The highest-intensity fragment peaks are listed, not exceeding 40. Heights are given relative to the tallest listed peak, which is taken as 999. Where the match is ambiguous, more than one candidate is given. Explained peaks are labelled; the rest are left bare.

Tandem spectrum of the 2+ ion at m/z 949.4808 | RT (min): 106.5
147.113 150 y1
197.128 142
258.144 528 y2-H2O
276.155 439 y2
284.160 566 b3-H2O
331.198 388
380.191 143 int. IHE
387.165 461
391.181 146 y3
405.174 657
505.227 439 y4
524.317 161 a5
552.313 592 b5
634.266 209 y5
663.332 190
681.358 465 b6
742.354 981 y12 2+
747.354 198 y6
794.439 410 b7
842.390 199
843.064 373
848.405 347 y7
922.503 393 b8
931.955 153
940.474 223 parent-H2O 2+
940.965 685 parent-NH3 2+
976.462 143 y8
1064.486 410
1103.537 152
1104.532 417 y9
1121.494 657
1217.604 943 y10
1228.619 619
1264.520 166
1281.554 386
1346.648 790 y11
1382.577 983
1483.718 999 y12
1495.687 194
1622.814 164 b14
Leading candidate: LSTIHELQQTLENDEK
Confidence: 0.99
Close rivals: n/a
Modified residues: none; Elemental formula: C80H132N22O31; Calculated mass: 1896.9429 Da; Bonds covered: 12 of 15; Protein's organism: Homo sapiens; Neutral mass: 1896.947 Da

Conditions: The sample material stems from Homo sapiens. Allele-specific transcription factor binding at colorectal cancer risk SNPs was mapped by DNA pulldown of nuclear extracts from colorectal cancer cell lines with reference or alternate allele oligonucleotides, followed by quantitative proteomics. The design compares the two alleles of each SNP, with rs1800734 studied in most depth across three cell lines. Sample details: strain: LoVo. The fragments were produced by HCD.